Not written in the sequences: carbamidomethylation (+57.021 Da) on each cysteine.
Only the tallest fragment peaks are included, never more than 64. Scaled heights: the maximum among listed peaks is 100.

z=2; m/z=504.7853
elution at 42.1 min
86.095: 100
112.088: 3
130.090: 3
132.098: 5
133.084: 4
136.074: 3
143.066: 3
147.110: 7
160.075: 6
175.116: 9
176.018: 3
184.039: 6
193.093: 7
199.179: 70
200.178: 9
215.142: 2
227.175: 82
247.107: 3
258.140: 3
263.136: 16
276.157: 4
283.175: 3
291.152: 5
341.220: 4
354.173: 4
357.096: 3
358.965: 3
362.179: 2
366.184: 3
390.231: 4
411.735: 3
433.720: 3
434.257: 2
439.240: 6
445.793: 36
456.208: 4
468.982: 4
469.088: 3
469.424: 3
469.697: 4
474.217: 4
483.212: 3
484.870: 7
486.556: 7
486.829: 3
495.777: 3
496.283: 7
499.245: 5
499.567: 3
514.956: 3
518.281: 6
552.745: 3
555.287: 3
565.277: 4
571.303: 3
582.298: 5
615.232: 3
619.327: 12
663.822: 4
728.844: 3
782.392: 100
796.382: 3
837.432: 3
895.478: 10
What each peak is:
- 86.095: imm(L/I)
- 136.074: imm(Y)
- 147.110: y(1)
- 199.179: a(2)
- 227.175: b(2)
- 276.157: y(2)
- 390.231: b(3)
- 439.240: y(7)-H2O²⁺
- 495.777: prec-H2O²⁺
- 518.281: y(4)
- 619.327: y(5)
- 782.392: y(6)
- 895.478: y(7)
Call: ILYTELEK
Confidence: 0.98
Could also be: none
Chemical formula: C47H77N9O15
Calculated monoisotopic mass: 1007.5539 Da
Matched intensity: 62%
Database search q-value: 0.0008
Source protein: Putative aldo-keto reductase 1 (L484_024588, W9RQW4)
Residues: 249-256
Neutral mass: 1007.556 Da

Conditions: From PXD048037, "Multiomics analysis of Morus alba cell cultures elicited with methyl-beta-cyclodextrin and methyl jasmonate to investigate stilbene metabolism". The sample was obtained from Morus alba. Sample details: material: suspension culture cells; extract: total protein, phenol extraction, tryptic digest; treatment: control (unelicited); time: 24 h. The enzyme used for digestion was trypsin. MS instrument: 6550 iFunnel Q-TOF LC/MS | fragmentation: CID.